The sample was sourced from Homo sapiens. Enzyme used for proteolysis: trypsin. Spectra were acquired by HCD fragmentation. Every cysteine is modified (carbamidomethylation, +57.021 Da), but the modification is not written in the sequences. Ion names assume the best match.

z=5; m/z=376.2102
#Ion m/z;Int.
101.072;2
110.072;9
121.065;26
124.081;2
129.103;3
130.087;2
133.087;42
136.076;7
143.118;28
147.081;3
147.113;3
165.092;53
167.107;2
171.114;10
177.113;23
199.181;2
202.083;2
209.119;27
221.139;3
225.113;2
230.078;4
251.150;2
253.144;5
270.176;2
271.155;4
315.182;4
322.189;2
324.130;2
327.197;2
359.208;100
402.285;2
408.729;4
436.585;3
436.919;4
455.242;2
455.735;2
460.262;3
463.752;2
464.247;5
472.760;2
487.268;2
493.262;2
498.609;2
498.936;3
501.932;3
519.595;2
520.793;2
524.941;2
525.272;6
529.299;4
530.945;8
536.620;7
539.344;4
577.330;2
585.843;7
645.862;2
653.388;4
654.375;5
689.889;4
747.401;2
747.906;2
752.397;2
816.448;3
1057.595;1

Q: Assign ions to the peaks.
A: 101.07 imm. Q, 110.07 imm. H, 129.10 y1-H2O, 130.09 y1-NH3, 136.08 imm. Y, 143.12 a2, 147.11 y1, 171.11 b2, 322.19 int(AHL), 324.13 int(DAH), 327.20 y5 2+, 402.29 y3, 408.73 y6 2+, 436.59 y10 3+, 436.92 y10 3+ isotope, 460.26 y11 3+, 464.25 y7-NH3 2+, 472.76 y7 2+, 498.61 y12 3+, 520.79 y8-NH3 2+, 529.30 y8 2+, 536.62 y13 3+, 539.34 y4, 577.33 y9-NH3 2+, 585.84 y9 2+, 645.86 y10-NH3 2+, 653.39 y5, 654.38 y10 2+, 689.89 y11 2+, 747.40 y12 2+, 747.91 y12 2+ isotope, 816.45 y6, 1057.60 y8

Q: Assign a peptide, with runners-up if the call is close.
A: VAVNDAHLLQYNHRVK
P(correct): 0.99
Also possible: none

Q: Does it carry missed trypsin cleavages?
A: The missed-cleavage count is 1, with no cut after R14.